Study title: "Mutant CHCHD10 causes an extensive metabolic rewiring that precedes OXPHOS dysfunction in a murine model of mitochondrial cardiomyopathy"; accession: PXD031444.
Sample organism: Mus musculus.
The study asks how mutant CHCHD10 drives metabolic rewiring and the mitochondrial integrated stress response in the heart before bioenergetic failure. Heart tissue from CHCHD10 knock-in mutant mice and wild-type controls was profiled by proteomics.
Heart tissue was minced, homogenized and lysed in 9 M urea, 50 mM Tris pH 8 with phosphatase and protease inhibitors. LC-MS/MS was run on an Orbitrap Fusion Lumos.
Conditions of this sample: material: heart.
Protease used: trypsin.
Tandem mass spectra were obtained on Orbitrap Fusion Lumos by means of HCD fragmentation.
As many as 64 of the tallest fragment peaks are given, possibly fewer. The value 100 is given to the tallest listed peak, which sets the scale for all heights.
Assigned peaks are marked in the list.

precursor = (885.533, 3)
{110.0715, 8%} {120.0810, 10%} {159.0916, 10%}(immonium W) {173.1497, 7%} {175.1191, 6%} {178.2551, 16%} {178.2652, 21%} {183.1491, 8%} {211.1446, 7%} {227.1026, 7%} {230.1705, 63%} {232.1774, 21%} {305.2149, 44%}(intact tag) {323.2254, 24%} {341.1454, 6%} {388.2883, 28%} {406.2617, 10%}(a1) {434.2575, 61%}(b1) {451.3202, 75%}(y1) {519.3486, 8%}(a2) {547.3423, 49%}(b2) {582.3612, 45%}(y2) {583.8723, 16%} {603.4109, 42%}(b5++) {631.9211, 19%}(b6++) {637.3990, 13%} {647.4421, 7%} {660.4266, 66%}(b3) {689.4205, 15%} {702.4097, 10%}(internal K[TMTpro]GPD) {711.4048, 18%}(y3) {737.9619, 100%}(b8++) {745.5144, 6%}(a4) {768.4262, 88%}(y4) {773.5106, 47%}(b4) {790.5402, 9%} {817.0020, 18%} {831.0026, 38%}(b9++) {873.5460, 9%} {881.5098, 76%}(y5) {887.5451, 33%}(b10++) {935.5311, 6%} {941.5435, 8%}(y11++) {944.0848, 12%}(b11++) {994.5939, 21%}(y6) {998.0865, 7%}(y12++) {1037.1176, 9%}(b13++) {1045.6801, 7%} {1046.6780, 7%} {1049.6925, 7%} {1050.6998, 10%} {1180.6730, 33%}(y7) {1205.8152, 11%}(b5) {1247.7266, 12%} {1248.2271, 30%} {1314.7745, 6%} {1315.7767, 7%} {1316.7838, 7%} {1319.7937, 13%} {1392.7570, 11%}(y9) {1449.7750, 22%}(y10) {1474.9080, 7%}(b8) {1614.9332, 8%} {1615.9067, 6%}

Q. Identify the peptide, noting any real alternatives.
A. [TMTpro]-EILLK[TMTpro]GPDWILGEMK[TMTpro]
Estimated probability: 99%

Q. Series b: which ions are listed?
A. b1, b2, b3, b4, b5, b6, b8, b9, b10, b11 and b13.

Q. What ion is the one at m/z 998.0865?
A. The ion y12++ gives the peak at m/z 998.0865; it corresponds to the last 12 residues (LKGPDWILGEMK), charge 2+.

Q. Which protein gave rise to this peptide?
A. NADH dehydrogenase [ubiquinone] flavoprotein 1, mitochondrial (Ndufv1, Q91YT0), residues 67 to 81.

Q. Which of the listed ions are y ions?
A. y1, y2, y3, y4, y5, y6, y7, y9, y10, y11 and y12.